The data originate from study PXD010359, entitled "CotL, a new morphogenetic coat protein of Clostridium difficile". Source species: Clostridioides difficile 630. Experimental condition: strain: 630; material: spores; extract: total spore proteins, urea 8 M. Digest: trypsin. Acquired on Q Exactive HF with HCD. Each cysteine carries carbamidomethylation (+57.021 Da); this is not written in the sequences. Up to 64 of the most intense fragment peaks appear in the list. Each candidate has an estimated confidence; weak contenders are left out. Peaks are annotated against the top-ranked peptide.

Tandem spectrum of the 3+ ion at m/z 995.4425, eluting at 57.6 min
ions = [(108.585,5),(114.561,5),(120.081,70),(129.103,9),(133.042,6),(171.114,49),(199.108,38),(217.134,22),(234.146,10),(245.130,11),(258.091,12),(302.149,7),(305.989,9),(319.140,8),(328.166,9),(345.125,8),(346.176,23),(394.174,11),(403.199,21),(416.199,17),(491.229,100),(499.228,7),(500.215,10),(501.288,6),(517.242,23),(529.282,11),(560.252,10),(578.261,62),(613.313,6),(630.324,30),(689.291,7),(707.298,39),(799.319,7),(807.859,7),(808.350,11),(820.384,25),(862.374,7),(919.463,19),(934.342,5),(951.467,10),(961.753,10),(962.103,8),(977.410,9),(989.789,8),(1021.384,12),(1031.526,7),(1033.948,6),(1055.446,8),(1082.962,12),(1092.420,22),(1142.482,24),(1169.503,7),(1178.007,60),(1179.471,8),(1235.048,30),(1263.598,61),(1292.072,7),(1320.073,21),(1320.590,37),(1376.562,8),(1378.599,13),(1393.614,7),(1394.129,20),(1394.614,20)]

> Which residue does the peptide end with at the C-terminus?
The residue is lysine (K).

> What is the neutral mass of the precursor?
In daltons, 2983.306, from (m/z − 1.00728) × 3.

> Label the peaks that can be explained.
- immonium F, 120.08
- y1-H2O, 129.10
- immonium C(cam), 133.04
- a2, 171.11
- b2, 199.11
- int(PF-CO), 217.13
- y2, 234.15
- int(PF), 245.13
- int(PC), 258.09
- int(PFG), 302.15
- int(FGN), 319.14
- b3-H2O, 328.17
- int(PCS), 345.13
- b3, 346.18
- y3, 394.17
- b4, 403.20
- y4, 491.23
- b5-H2O, 499.23
- b5-NH3, 500.22
- b5, 517.24
- y5-H2O, 560.25
- y5, 578.26
- b6, 630.32
- y6-H2O, 689.29
- y6, 707.30
- y7, 820.38
- y8, 919.46
- y18^2, 977.41
- b10, 1031.53
- y19^2, 1055.45
- b21^2, 1082.96
- y21^2, 1142.48
- y22-NH3^2, 1169.50
- y22^2, 1178.01
- y12, 1263.60
- y25^2, 1320.07
- y13, 1378.60
- y26^2, 1393.61

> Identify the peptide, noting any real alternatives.
TPFGNIASSRPCSACN(deam)GTGEVIESPCSK (confident)

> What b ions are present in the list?
b2, b3, b4, b5, b6, b10 and b21.

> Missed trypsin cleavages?
The peptide contains none.